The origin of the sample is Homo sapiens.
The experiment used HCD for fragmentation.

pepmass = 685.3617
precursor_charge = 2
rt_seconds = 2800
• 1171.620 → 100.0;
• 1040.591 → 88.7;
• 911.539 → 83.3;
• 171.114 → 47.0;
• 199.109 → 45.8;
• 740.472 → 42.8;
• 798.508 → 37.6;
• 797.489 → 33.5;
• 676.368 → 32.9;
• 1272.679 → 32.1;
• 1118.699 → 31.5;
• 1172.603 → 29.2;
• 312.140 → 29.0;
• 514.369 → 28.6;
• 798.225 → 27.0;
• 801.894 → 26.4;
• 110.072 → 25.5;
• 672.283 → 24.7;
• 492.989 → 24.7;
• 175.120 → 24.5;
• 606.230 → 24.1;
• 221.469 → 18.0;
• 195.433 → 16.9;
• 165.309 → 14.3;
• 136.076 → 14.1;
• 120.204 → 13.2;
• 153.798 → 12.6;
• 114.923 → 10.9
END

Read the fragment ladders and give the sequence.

With a charge of 2+, the precursor at m/z 685.3617 amounts to 1368.709 Da as a neutral molecule.

From a start of water plus a proton (19.018), the y ions read from the C-terminal end:
y1 175.120: +156.102 = R
y(n) 514.369: +339.249 = an open gap
y(n) 740.472: +226.103 = a mass that would fit E + P
y(n) 797.489: +57.017 = G
y(n) 911.539: +114.050 = N
y(n) 1040.591: +129.052 = E
y(n) 1171.620: +131.029 = M
y(n) 1272.679: +101.059 = T
From the last y ion to the whole peptide (MH+): 97.04 = P

From these steps alone: PTMENG(226.103 Da)(339.249 Da)R.

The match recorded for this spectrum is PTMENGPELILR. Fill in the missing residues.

226.103 = PE (calculated 226.095)
339.249 = LIL (calculated 339.252)
Whole peptide: calculated 1368.707 Da, measured 1368.709.

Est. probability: 99%
Peak annotations: a2 at 171.114; y1 at 175.120; b2 at 199.109; b3-H2O at 312.140; y4 at 514.369; prec-H2O++ at 676.368; y6 at 740.472; y7 at 797.489; y8 at 911.539; y9 at 1040.591; y10 at 1171.620; y11 at 1272.679